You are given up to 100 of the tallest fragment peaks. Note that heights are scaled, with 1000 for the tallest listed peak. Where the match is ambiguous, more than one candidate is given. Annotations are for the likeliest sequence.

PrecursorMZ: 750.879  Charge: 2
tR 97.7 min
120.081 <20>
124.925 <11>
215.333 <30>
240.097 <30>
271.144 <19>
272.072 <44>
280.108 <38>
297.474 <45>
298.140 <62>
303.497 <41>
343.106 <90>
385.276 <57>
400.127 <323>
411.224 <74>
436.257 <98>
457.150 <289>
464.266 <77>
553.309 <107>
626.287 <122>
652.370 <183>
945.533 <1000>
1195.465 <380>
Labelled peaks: y9+ 945.53, b5+ 400.13, b6+ 457.15, y4+ 436.26, b4+ 343.11, y9-H2O++ 464.27, int PEAL 411.22, int PEA 298.14, b3+ 272.07, immonium F 120.08
ID: C[Pyro-carbamidomethyl]GAAGGVPEALVAAFK
Estimated probability: 40%
Next best: none of these, 60%
Observed mass: 1499.743 Da

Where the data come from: Derived from Chlamydomonas reinhardtii. Proteolysis was carried out with trypsin. Which instrument? Q Exactive HF.